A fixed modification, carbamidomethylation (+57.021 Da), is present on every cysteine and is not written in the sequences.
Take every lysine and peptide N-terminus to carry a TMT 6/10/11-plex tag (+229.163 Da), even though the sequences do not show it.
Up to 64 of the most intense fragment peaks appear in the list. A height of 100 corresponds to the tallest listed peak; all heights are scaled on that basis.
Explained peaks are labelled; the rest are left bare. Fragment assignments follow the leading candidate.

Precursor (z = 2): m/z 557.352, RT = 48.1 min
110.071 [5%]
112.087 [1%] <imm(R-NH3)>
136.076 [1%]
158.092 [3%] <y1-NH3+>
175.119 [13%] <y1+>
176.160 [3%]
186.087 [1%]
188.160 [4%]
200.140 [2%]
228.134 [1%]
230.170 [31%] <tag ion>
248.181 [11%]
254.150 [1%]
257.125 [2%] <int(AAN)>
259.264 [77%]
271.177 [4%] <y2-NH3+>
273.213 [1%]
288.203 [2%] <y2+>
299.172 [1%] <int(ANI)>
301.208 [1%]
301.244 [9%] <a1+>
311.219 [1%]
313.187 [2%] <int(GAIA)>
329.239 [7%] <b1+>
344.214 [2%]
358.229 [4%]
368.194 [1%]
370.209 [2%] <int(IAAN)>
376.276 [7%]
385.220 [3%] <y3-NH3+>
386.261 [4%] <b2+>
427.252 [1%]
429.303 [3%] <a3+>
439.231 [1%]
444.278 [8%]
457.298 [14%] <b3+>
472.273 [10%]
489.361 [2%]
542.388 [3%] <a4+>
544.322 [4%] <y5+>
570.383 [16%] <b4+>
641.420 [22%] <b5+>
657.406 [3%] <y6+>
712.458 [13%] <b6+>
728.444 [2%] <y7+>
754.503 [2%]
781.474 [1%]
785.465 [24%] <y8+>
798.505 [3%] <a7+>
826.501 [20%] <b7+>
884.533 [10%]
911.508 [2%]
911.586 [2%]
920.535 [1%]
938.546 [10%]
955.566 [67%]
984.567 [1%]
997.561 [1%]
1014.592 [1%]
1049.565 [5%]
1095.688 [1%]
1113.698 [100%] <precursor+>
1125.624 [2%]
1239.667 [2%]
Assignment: VGAIAANIR, very strong
Modified residues: only the fixed ones
Calculated mass: 1112.6869 Da
Share of listed intensity explained: 55%
Bond coverage: 8 of 8
Species: Bacillus subtilis
Measured neutral mass: 1112.689 Da

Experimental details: Sample origin: Bacillus subtilis PY79. Sample conditions: strain: PY79; material: mature spores; extract: high pH reversed-phase peptide fraction; fraction: 6. The peptides result from digestion with trypsin. Mass spectrometer: Orbitrap Fusion.